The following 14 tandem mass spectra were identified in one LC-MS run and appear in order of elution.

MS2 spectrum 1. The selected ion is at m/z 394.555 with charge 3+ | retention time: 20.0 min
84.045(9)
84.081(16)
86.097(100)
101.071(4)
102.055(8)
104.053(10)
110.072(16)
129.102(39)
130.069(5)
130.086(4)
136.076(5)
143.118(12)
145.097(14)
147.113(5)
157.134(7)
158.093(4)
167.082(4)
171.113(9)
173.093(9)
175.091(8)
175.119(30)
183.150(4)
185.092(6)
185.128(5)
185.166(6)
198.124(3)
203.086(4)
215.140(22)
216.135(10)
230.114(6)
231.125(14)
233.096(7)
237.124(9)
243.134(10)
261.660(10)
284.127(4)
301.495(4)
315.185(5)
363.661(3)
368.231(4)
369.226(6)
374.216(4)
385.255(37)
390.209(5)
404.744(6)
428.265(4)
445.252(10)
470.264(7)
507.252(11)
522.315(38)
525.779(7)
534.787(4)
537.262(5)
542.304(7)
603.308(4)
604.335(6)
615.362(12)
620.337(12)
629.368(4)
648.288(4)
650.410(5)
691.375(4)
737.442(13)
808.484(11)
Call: IEMASKHPIR
Chance of being right: 0.99
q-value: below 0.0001 | Source protein: NAD-dependent malic enzyme (OGH68_13455, A0ABY6I8T8) | Position in protein: 96-105 | Species: Streptomyces peucetius
Marked peaks:
imm(E-H2O) 84.05
imm(K-NH3) 84.08
imm(L/I) 86.10
imm(E) 102.06
imm(M) 104.05
imm(H) 110.07
y1-NH3 158.09
MA-CO internal 175.09
y1 175.12
SK-H2O internal 198.12
MA internal 203.09
a2 215.14
SK internal 216.14
b2 243.13
y4++ 261.66
y3-NH3 368.23
y6++ 369.23
y3 385.26
y7++ 404.74
y8++ 470.26
y4 522.32
y9-H2O++ 525.78
y9++ 534.79
y5 650.41
y6 737.44
y7 808.48

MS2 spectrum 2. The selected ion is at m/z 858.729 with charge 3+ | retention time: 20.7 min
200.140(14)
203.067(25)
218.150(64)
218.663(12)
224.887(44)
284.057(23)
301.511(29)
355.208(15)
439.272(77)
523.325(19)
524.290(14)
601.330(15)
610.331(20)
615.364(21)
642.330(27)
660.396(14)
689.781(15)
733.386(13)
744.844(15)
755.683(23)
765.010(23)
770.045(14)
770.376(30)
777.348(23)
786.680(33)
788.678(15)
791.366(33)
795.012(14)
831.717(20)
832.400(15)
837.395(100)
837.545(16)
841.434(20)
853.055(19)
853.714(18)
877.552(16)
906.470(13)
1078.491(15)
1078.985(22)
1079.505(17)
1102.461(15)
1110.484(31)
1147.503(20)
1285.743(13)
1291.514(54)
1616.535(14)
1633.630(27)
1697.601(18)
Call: SDASEYRTEHDSM[Oxidation]GDVRVPAHAK
Chance of being right: 0.90
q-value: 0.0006
Marked peaks:
y2-H2O 200.14
b2 203.07
y2 218.15
y3 355.21
y8++ 439.27
y12-CH4SO++ 610.33
y12++ 642.33
b12++ 689.78
precursor-CH4SO+++ 837.40
precursor-NH3+++ 853.06
y8 877.55
b20++ 1110.48
b11 1291.51
b15-CH4SO 1633.63

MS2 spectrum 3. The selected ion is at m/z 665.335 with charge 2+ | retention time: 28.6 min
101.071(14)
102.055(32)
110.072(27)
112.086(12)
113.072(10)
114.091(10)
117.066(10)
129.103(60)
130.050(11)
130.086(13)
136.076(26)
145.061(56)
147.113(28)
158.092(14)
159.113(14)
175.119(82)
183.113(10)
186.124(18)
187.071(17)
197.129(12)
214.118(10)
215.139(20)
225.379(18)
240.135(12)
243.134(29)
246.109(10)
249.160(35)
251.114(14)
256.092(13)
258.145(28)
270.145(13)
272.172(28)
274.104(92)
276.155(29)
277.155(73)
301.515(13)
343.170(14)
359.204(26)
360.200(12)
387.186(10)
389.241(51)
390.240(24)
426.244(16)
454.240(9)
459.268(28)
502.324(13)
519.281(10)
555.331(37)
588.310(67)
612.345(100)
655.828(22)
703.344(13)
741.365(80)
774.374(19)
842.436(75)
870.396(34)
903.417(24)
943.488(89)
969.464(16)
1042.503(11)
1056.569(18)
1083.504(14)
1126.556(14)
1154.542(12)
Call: SGELTTEGPVSPR
Chance of being right: 0.99
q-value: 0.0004 | Source protein: MerR family transcriptional regulator (OGH68_10090, A0ABY6I761) | Position in protein: 109-121 | Species: Streptomyces peucetius
Marked peaks:
imm(E) 102.06
imm(R-NH3) 112.09
a2 117.07
b2 145.06
y1-NH3 158.09
y1 175.12
a3 246.11
b3-H2O 256.09
y2 272.17
b3 274.10
y3 359.20
b4 387.19
y5 555.33
y6 612.35
y8 842.44
y9 943.49
y10 1056.57

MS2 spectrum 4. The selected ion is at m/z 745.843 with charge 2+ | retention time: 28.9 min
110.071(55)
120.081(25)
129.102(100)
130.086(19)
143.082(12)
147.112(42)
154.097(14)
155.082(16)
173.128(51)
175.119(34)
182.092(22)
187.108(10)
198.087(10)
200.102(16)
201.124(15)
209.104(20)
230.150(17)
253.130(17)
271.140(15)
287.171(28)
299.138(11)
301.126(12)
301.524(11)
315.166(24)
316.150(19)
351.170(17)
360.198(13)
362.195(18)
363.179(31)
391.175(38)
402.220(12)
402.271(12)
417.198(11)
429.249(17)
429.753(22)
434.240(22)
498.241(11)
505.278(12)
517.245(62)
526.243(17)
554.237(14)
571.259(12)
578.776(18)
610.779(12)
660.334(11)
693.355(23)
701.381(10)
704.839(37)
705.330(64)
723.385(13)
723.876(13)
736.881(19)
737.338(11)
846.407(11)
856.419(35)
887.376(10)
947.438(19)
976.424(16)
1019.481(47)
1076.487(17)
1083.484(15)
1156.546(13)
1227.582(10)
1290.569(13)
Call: QAAHYYSTAFGM[Oxidation]K
Chance of being right: 0.99
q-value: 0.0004 | Source protein: 4-hydroxyphenylpyruvate dioxygenase (hppD, A0ABY6I8Q6) | Position in protein: 35-47 | Species: Streptomyces peucetius
Marked peaks:
imm(H) 110.07
imm(F) 120.08
y1-H2O 129.10
y1-NH3 130.09
y1 147.11
b2-H2O 182.09
b2 200.10
y2-CH4SO 230.15
b3-H2O 253.13
b3 271.14
y3-CH4SO 287.17
y3 351.17
b4-NH3 391.18
y4-CH4SO 434.24
y4 498.24
y5-CH4SO 505.28
b5-NH3 554.24
b5 571.26
y10-CH4SO++ 578.78
y10++ 610.78
y7-CH4SO 693.36
precursor-NH3++ 737.34
y8-CH4SO 856.42
b9-NH3 976.42
y9-CH4SO 1019.48
y9 1083.48
y10-CH4SO 1156.55
y11-CH4SO 1227.58

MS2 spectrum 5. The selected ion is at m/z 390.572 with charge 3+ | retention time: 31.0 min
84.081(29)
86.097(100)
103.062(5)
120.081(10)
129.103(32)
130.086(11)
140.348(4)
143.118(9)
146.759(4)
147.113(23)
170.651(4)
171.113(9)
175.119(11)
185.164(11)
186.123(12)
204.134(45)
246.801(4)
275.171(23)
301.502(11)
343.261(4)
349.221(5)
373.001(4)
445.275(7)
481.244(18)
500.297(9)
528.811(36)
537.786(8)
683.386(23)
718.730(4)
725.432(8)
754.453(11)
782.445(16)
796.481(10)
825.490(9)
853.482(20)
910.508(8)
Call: LGADRVIAVAGK
Chance of being right: 0.99
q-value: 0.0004 | Source protein: SDR family oxidoreductase (OGH68_05385, A0ABY6I1U5) | Position in protein: 59-70 | Species: Streptomyces peucetius
Marked peaks:
imm(K-NH3) 84.08
imm(L/I) 86.10
y1-H2O 129.10
y1-NH3 130.09
a2 143.12
y1 147.11
b2 171.11
y2-H2O 186.12
y2 204.13
y3 275.17
y5 445.28
y10++ 500.30
y11++ 528.81
b7 725.43

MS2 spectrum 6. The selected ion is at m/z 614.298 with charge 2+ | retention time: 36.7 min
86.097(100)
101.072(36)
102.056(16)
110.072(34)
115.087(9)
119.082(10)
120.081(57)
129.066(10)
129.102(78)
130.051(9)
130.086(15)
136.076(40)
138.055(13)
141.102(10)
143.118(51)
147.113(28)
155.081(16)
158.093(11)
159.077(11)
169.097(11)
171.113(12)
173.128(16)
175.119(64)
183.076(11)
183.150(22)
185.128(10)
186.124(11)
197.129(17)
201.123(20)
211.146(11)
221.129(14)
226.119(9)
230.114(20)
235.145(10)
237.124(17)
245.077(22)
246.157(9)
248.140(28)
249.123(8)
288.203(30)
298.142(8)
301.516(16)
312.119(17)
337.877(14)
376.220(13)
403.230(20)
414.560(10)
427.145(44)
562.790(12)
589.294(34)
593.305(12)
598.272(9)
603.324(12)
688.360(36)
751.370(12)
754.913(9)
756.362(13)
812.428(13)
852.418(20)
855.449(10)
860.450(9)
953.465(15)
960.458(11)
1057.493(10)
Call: [Gln->pyro-Glu]-QAEDIVADANAK
Chance of being right: 0.99
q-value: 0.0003 | Source protein: Cellulose-binding protein (OGH68_25175, A0ABY6IFF8) | Position in protein: 238-249 | Species: Streptomyces peucetius
Marked peaks:
imm(L/I) 86.10
imm(Q) 101.07
imm(E) 102.06
y1-H2O 129.10
y1-NH3 130.09
y1 147.11
a2 155.08
b2 183.08
y2-NH3 201.12
b3 312.12
y4 403.23
b4 427.15
y6 589.29
y7 688.36

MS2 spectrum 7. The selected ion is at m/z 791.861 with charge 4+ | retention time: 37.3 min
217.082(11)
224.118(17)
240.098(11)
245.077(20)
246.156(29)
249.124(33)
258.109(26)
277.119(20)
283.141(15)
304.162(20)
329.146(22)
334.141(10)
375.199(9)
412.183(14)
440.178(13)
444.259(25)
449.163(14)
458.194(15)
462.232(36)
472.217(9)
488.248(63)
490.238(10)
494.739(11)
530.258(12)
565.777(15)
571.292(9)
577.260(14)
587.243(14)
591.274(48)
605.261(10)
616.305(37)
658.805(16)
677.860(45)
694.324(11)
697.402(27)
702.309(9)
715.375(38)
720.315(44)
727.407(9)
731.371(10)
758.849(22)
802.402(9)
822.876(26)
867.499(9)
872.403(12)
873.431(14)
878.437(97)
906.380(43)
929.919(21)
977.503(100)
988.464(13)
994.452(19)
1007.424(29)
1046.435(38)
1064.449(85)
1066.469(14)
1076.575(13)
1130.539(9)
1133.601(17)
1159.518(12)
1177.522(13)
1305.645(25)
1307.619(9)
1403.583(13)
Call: KKSGSAGDAADAAGEAEQVDELGTDAEESEAR
Chance of being right: 0.99
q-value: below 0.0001
Marked peaks:
TD internal 217.08
EQ-H2O internal 240.10
DE internal 245.08
y2 246.16
EQ internal 258.11
AEQ internal 329.15
y3 375.20
y4 462.23
b11++ 494.74
b12++ 530.26
b13++ 565.78
y5 591.27
b15++ 658.81
b16++ 694.32
y6-H2O 702.31
y6 720.32
b8 731.37
b17++ 758.85
b9 802.40
b18++ 822.88
b19++ 872.40
b10 873.43
y8 906.38
b20++ 929.92
b11 988.46
b21++ 994.45
y9 1007.42
y10-H2O 1046.44
y10 1064.45
b13 1130.54
y11-H2O 1159.52
y11 1177.52
y13-H2O 1403.58
Likely also present: FEGDGVVYVQPSER, 2+, precursor 791.38. Ions: b2 277.12, y2 304.16, b3 334.14, b4 449.16, y4 488.25, y5 616.31, y6 715.38, y7 878.44, y8 977.50, y9 1076.58, y10 1133.60, y12 1305.65

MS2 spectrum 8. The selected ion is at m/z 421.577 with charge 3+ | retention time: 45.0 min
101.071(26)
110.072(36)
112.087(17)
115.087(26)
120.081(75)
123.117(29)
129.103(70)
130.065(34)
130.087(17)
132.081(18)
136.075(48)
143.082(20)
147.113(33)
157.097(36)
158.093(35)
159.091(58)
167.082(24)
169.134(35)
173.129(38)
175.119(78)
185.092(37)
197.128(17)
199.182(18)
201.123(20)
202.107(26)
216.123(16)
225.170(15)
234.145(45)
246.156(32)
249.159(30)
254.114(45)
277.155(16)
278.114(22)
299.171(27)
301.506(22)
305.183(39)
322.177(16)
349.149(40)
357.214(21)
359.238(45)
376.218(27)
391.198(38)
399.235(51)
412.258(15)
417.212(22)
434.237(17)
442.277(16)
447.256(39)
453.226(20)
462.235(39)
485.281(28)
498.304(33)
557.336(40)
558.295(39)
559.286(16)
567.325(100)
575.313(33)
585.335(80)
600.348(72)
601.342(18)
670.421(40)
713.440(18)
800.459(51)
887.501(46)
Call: IYNALLQAAASK
Chance of being right: 0.99
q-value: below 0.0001 | Source protein: ATP synthase gamma chain (atpG, A0ABY6IES3) | Position in protein: 237-248 | Species: Streptomyces peucetius
Marked peaks:
imm(Q) 101.07
y1-H2O 129.10
y1-NH3 130.09
imm(Y) 136.08
y1 147.11
y2 234.15
a2 249.16
b2 277.16
NAL internal 299.17
y3 305.18
YNA internal 349.15
y4 376.22
b3 391.20
NALL internal 412.26
a4 434.24
y5 447.26
b4 462.24
b5-NH3 558.30
b5 575.31
b8 887.50

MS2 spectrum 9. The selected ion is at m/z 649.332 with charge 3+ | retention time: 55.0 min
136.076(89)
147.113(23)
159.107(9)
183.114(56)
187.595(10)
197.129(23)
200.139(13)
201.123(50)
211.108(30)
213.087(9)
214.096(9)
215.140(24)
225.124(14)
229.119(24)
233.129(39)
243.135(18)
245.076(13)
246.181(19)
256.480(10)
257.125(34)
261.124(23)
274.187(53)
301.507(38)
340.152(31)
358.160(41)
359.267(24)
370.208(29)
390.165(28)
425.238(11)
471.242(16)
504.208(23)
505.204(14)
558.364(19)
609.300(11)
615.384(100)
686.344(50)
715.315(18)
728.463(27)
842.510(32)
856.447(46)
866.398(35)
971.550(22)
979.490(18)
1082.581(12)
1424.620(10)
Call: EVEIEDPYENLGAQLVK
Chance of being right: 0.99
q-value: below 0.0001
Marked peaks:
imm(Y) 136.08
y1 147.11
a2 201.12
b2-H2O 211.11
DP internal 213.09
EI-CO internal 215.14
EI-H2O internal 225.12
b2 229.12
PY-CO internal 233.13
EI internal 243.14
ED internal 245.08
y2 246.18
GAQ internal 257.13
PY internal 261.12
b3-H2O 340.15
b3 358.16
y3 359.27
LGAQ internal 370.21
PYE internal 390.17
b4 471.24
PYEN internal 504.21
y5 558.36
y6 615.38
b6 715.32
y7 728.46
y8 842.51
y9 971.55

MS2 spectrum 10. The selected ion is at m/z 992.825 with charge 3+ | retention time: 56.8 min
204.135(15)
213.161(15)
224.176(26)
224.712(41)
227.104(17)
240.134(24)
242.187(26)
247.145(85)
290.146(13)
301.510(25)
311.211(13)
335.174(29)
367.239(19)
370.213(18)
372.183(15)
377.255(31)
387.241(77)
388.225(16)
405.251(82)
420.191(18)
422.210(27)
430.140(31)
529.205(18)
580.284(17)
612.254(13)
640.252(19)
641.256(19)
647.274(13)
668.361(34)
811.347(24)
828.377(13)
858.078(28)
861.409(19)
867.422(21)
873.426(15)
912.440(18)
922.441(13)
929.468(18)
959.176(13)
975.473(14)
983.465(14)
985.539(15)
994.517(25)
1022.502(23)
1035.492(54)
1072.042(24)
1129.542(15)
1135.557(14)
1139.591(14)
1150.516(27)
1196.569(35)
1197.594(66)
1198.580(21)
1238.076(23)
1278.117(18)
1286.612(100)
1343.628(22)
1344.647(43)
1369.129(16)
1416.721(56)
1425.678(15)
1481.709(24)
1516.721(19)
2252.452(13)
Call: KLYPGC[Carbamidomethyl]DVWLNNPLRPLEAC[Carbamidomethyl]GTSGMK
Chance of being right: 0.90
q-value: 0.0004 | Source protein: glycogen phosphorylase (glgP, A0ABY6IBX1) | Position in protein: 603-628 | Species: Streptomyces peucetius
Marked peaks:
b2-H2O 224.18
b2 242.19
y3 335.17
a3 377.26
b3-H2O 387.24
b3-NH3 388.23
b3 405.25
y4 422.21
PGC[Carbamidomethyl]D internal 430.14
PGC[Carbamidomethyl]DV internal 529.21
y6 580.28
y8 811.35
y23+++ 858.08
y17++ 929.47
y18++ 1022.50
y19++ 1072.04
y20++ 1129.54
y11 1150.52
y22++ 1238.08
b22++ 1278.12
y23++ 1286.61

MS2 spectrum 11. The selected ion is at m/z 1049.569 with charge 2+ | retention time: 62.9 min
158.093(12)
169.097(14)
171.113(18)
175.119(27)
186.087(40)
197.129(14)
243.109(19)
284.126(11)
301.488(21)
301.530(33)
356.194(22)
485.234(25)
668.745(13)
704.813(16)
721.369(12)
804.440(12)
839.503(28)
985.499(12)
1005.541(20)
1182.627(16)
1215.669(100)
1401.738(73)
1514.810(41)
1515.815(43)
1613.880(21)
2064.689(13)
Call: NAGLEVIGEPIMTSEAVVIR
Chance of being right: 0.90
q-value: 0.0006 | Source protein: ATP phosphoribosyltransferase (hisG, A0ABY6I4W2) | Position in protein: 164-183 | Species: Streptomyces peucetius
Marked peaks:
a2 158.09
GL internal 171.11
y1 175.12
b2 186.09
b3 243.11
GEP internal 284.13
b4 356.19
b5 485.23
y9 1005.54
y11 1215.67
y13 1401.74
y14 1514.81
y14 isotope 1515.82
y15 1613.88

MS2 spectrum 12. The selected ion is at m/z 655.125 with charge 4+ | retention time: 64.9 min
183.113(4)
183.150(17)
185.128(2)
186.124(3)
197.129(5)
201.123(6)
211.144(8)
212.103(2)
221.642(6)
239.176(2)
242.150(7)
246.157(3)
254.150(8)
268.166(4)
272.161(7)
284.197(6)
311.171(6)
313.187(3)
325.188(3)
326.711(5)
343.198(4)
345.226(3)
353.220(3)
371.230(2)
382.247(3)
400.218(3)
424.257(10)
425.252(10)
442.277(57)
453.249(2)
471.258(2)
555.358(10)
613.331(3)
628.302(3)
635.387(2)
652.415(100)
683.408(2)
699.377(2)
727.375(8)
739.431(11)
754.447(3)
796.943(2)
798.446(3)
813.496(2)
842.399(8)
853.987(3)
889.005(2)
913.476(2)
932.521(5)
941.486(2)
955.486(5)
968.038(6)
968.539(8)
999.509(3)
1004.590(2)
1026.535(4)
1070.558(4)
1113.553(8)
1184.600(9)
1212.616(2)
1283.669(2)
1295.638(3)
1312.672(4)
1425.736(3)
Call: AVISALQASAIDVRDLENVPLPVAR
Chance of being right: 0.99
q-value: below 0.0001 | Source protein: Mannose-1-phosphate guanyltransferase (OGH68_05600, A0ABY6IHB4) | Position in protein: 174-198 | Species: Streptomyces peucetius
Marked peaks:
IS-H2O internal 183.11
PL-CO internal 183.15
AL internal 185.13
VP internal 197.13
IS internal 201.12
PL internal 211.14
y4++ 221.64
LQ internal 242.15
y2 246.16
ISA-H2O internal 254.15
PVA internal 268.17
ISA internal 272.16
b3 284.20
NVP internal 311.17
ALQ internal 313.19
y6++ 326.71
ASAI internal 343.20
y3 345.23
b4-H2O 353.22
b4 371.23
SALQ internal 400.22
b5-H2O 424.26
y4-NH3 425.25
y4 442.28
y6-NH3 635.39
y6 652.42
b7 683.41
y13++ 739.43
b8 754.45
y14++ 796.94
y16++ 889.01
y17++ 932.52
y18++ 968.04
y18++ isotope 968.54

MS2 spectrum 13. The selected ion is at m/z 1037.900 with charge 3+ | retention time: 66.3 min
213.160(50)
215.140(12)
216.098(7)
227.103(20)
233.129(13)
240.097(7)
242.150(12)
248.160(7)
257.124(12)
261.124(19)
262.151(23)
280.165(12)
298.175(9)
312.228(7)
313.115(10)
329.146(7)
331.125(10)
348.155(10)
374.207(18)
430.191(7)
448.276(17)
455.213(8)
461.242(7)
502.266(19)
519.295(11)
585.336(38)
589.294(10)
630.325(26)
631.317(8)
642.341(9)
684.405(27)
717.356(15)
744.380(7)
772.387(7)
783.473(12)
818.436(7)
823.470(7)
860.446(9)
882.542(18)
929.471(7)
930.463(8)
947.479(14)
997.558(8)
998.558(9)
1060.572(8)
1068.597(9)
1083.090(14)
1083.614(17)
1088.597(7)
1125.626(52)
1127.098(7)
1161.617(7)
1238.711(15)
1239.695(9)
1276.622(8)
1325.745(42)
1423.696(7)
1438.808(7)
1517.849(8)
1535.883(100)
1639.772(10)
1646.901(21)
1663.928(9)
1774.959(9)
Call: LVVDNTFASPYLQQPISLGADVVVHSLTK
Chance of being right: 0.99
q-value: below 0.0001
Marked peaks:
b2 213.16
LT internal 215.14
NT internal 216.10
PY-CO internal 233.13
LQ internal 242.15
y2 248.16
QQ internal 257.12
PY internal 261.12
PIS-H2O internal 280.17
PIS internal 298.18
b3 312.23
DNT-H2O internal 313.12
VDN internal 329.15
DNT internal 331.13
SPY internal 348.16
PYL internal 374.21
VDNT internal 430.19
y4 448.28
SPYL internal 461.24
PYLQ internal 502.27
y5 585.34
PYLQQ internal 630.33
b6 642.34
y6 684.41
b7-NH3 772.39
y7 783.47
y16-H2O++ 823.47
b8 860.45
y8 882.54
b9-H2O 929.47
b9-NH3 930.46
b9 947.48
y9 997.56
y9 isotope 998.56
y10 1068.60
y20++ 1083.09
y11 1125.63
y12 1238.71
y13 1325.75
y14 1438.81
y15-H2O 1517.85
y15 1535.88
y16-NH3 1646.90
y16 1663.93
y17-NH3 1774.96

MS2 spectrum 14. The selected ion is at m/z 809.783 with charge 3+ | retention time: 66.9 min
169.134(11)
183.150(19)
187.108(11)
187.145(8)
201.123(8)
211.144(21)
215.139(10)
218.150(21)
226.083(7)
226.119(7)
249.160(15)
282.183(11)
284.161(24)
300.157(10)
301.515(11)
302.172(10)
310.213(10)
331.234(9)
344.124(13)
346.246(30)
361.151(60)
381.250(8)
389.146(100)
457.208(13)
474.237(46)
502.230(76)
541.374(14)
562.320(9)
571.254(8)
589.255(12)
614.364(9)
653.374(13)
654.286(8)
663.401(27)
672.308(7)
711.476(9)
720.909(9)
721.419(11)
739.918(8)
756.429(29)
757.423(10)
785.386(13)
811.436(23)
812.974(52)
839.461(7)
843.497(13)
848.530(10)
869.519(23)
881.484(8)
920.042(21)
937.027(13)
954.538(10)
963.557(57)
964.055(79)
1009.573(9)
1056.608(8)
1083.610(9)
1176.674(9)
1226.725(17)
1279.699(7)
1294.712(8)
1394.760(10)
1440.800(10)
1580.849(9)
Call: [Gln->pyro-Glu]-QNYISTILADVGLGRPAITDKAK
Chance of being right: 0.99
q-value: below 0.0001 | Source protein: Iron-siderophore ABC transporter substrate-binding protein (OGH68_16215, A0ABY6I7G3) | Position in protein: 219-241 | Species: Streptomyces peucetius
Marked peaks:
TI-CO internal 187.15
y2-NH3 201.12
TI internal 215.14
y2 218.15
b2 226.08
PAI internal 282.18
IST-H2O internal 284.16
LAD internal 300.16
IST internal 302.17
y3 346.25
a3 361.15
b3 389.15
a4 474.24
b4 502.23
y5 562.32
b5-H2O 571.25
b5 589.26
y13++ 663.40
b6-H2O 672.31
y14++ 720.91
y15++ 756.43
b7-H2O 785.39
y16++ 812.97
y8 843.50
y17++ 869.52
y18++ 920.04
y19++ 963.56
y19++ isotope 964.06
y10 1056.61
y12 1226.73

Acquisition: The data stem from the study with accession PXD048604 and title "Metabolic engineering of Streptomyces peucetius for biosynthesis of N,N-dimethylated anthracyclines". The sample material stems from Streptomyces peucetius subsp. caesius. Proteins were subjected to digestion with trypsin. Instrument = Q Exactive HF; fragmentation = HCD.